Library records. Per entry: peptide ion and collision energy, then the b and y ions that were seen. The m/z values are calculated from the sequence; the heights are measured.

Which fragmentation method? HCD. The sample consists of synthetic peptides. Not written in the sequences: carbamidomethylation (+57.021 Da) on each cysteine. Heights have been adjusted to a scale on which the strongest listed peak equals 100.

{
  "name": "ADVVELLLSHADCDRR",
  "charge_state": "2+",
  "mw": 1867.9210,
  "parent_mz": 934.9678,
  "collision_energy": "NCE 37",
  "mass": [175.12, 286.14, 331.22, 385.21, 508.72, 514.25, 606.28, 627.33, 678.35, 841.94, 1263.66],
  "h": [100, 94, 61, 42, 10, 45, 25, 34, 11, 31, 10],
  "assignment": ["y1", "b3", "y2", "b4", "y8++", "b5", "y4", "b6", "y11++", "y14++", "b12"]
}

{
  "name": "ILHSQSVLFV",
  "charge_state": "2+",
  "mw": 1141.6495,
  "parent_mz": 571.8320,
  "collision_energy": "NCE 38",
  "mass": [118.09, 227.18, 265.15, 364.23, 451.27, 579.32, 666.36, 765.43, 878.51],
  "h": [32, 7, 100, 54, 18, 28, 62, 65, 23],
  "assignment": ["y1", "b2", "y2", "b3", "b4", "b5", "b6", "b7", "b8"]
}

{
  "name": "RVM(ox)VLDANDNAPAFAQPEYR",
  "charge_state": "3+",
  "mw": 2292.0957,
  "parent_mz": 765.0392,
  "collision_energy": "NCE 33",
  "mass": [175.12, 338.18, 365.70, 403.21, 458.24, 502.28, 515.75, 539.77, 564.28, 608.29, 615.36, 692.34, 692.34, 730.39, 763.37, 801.43, 910.44, 981.48, 1030.50, 1078.53, 1144.54, 1215.58],
  "h": [23, 20, 5, 6, 4, 12, 12, 26, 56, 38, 21, 33, 33, 34, 34, 21, 45, 31, 20, 100, 10, 28],
  "assignment": ["y1", "y2", "b6++", "b3", "b8++", "b4", "b9++", "y9++", "y4", "b11++", "b5", "y5", "b13++", "b6", "y6", "b7", "y7", "y8", "b9", "y9", "b10", "b11"]
}

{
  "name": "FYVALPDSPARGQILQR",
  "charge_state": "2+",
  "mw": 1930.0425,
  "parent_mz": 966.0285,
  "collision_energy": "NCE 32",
  "mass": [175.12, 303.18, 311.14, 410.21, 481.24, 519.81, 563.33, 594.33, 669.37, 714.43, 725.91, 810.96, 1038.62, 1125.65, 1337.73, 1756.94],
  "h": [31, 5, 26, 24, 16, 3, 100, 2, 12, 7, 3, 4, 2, 5, 3, 6],
  "assignment": ["y1", "y2", "b2", "b3", "b4", "y9++", "y10++", "b5", "y12++", "y6", "y13++", "y15++", "y9", "y10", "y12", "b16"]
}

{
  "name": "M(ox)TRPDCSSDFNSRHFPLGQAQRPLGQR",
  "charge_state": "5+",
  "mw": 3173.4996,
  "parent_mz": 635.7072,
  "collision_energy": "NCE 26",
  "mass": [175.12, 249.09, 389.15, 405.19, 432.67, 440.92, 463.27, 489.94, 533.70, 555.81, 569.90, 570.34, 612.35, 616.67, 618.93, 654.69, 660.88, 688.97, 703.71, 742.05, 771.06, 777.30, 785.82, 800.08, 853.42, 854.35, 927.89, 1066.39],
  "h": [5, 2, 5, 4, 3, 58, 4, 10, 4, 30, 13, 3, 16, 8, 21, 17, 100, 3, 22, 30, 27, 4, 4, 14, 3, 20, 16, 3],
  "assignment": ["y1", "b2", "b6++", "b3", "b7++", "y12+++", "y8++", "y13+++", "b9++", "y10++", "b14+++", "y5", "y11++", "y16+++", "b15+++", "y17+++", "y12++", "b17+++", "y18+++", "y19+++", "y20+++", "b6", "b13++", "y21+++", "y22+++", "b14++", "b15++", "b9"]
}

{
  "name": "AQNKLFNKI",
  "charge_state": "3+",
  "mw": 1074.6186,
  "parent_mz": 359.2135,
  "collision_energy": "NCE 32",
  "mass": [132.10, 200.10, 260.20, 261.16, 314.15, 374.24, 381.75, 438.77, 442.24, 521.31, 555.32, 634.39, 762.49],
  "h": [40, 49, 100, 35, 10, 50, 9, 9, 5, 73, 10, 38, 9],
  "assignment": ["y1", "b2", "y2", "y4++", "b3", "y3", "y6++", "y7++", "b4", "y4", "b5", "y5", "y6"]
}

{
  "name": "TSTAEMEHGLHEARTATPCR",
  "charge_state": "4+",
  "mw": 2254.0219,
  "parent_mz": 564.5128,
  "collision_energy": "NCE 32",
  "mass": [175.12, 189.09, 432.20, 466.74, 502.58, 529.23, 531.26, 533.25, 545.60, 589.28, 599.79, 632.29, 655.97, 684.84, 689.65, 705.33, 718.67, 753.37, 817.89, 883.41, 947.94, 983.45],
  "h": [11, 28, 2, 30, 28, 3, 9, 3, 5, 37, 21, 44, 68, 54, 100, 7, 33, 51, 29, 21, 9, 3],
  "assignment": ["y1", "b2", "y3", "y8++", "y13+++", "b10++", "y9++", "y4", "y14+++", "y15+++", "y10++", "y16+++", "y17+++", "y12++", "y18+++", "y6", "y19+++", "y13++", "y14++", "y15++", "y16++", "y17++"]
}

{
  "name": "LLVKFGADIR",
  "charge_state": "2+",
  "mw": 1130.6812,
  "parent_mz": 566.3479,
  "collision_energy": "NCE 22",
  "mass": [175.12, 227.18, 288.20, 326.24, 403.23, 403.73, 453.26, 454.34, 474.27, 509.81, 531.29, 601.41, 658.43, 678.36, 729.47, 806.45, 844.49, 905.52, 957.58],
  "h": [2, 15, 100, 7, 1, 10, 23, 4, 1, 4, 12, 7, 1, 23, 1, 10, 59, 7, 1],
  "assignment": ["y1", "b2", "y2", "b3", "y3", "y7++", "y8++", "b4", "y4", "y9++", "y5", "b5", "b6", "y6", "b7", "y7", "b8", "y8", "b9"]
}

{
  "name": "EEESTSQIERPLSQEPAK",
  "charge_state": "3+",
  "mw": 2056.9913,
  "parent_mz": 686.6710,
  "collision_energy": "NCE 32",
  "mass": [147.11, 218.15, 259.09, 315.20, 435.24, 444.25, 513.29, 572.30, 577.81, 634.35, 698.38, 741.90, 772.42, 792.42, 835.94, 869.47, 900.46, 1189.53],
  "h": [34, 11, 17, 81, 31, 15, 10, 8, 17, 25, 20, 65, 20, 35, 64, 100, 31, 17],
  "assignment": ["y1", "y2", "b2", "y3", "y8++", "y4", "y9++", "y5", "y10++", "y11++", "y12++", "y13++", "y7", "y14++", "y15++", "y8", "y16++", "b10"]
}

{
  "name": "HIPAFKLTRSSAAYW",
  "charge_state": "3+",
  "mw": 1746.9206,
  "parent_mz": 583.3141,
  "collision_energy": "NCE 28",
  "mass": [205.10, 251.15, 368.16, 404.25, 419.24, 439.20, 597.27, 619.85, 655.37, 665.35, 690.89, 749.40, 772.42, 805.94, 941.45, 1054.53],
  "h": [81, 100, 26, 2, 2, 1, 9, 1, 8, 3, 59, 50, 42, 3, 6, 6],
  "assignment": ["y1", "b2", "y2", "b7++", "b4", "y3", "y5", "b11++", "b12++", "y11++", "b13++", "y13++", "b14++", "y14++", "y8", "y9"]
}

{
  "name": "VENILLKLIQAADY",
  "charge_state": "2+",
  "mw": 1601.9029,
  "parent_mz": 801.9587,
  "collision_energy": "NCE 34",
  "mass": [182.08, 229.12, 297.11, 343.16, 368.15, 439.18, 456.25, 567.24, 569.33, 682.41, 810.51, 921.50, 923.59, 1034.59, 1036.68, 1147.67, 1164.74, 1374.80],
  "h": [55, 60, 87, 100, 20, 7, 41, 9, 33, 24, 10, 18, 42, 20, 25, 20, 8, 4],
  "assignment": ["y1", "b2", "y2", "b3", "y3", "y4", "b4", "y5", "b5", "b6", "b7", "y8", "b8", "y9", "b9", "y10", "b10", "y12"]
}

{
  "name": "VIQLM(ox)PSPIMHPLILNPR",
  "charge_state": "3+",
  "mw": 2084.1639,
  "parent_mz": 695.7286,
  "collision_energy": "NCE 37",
  "mass": [175.12, 213.16, 272.17, 341.22, 411.76, 454.30, 480.29, 499.30, 545.81, 612.38, 650.88, 694.40, 725.47, 742.92, 816.44, 822.52, 959.58, 1090.62, 1203.70, 1300.76, 1387.79, 1484.84],
  "h": [8, 12, 7, 26, 6, 5, 7, 6, 1, 8, 22, 7, 7, 12, 2, 100, 28, 17, 4, 18, 2, 10],
  "assignment": ["y1", "b2", "y2", "b3", "y7++", "b4", "y8++", "y4", "y9++", "y5", "y11++", "y12++", "y6", "y13++", "y14++", "y7", "y8", "y9", "y10", "y11", "y12", "y13"]
}

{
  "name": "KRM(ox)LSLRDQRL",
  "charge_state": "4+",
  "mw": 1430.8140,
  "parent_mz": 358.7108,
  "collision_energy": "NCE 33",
  "mass": [132.10, 216.62, 266.15, 285.20, 288.20, 334.20, 344.20, 400.74, 416.26, 435.25, 444.26, 500.80, 531.29, 574.32],
  "h": [32, 2, 1, 2, 11, 9, 19, 33, 48, 25, 100, 22, 9, 3],
  "assignment": ["y1", "b3++", "y4++", "b2", "y2", "y8+++", "y5++", "y6++", "y3", "y10+++", "y7++", "y8++", "y4", "y9++"]
}

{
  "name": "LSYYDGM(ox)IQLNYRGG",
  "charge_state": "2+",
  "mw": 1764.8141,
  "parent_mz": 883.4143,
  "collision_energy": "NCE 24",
  "mass": [201.12, 289.16, 364.19, 452.23, 527.25, 562.78, 566.27, 620.29, 642.28, 679.35, 699.30, 701.82, 783.36, 807.41, 817.39, 826.87, 845.90, 846.33, 920.49, 959.42, 1067.53, 1087.48, 1124.55, 1200.56, 1239.58, 1314.60, 1402.64, 1477.67, 1565.71, 1652.74],
  "h": [12, 32, 27, 43, 10, 1, 79, 3, 25, 75, 3, 38, 62, 100, 16, 11, 4, 19, 46, 17, 14, 14, 63, 11, 69, 7, 34, 3, 6, 2],
  "assignment": ["b2", "y3", "b3", "y4", "b4", "y10++", "y5", "y11++", "b5", "y6", "b6", "y12++", "y13++", "y7", "b13++", "y14++", "b14++", "b7", "y8", "b8", "y9", "b9", "y10", "b10", "y11", "b11", "y12", "b12", "y13", "y14"]
}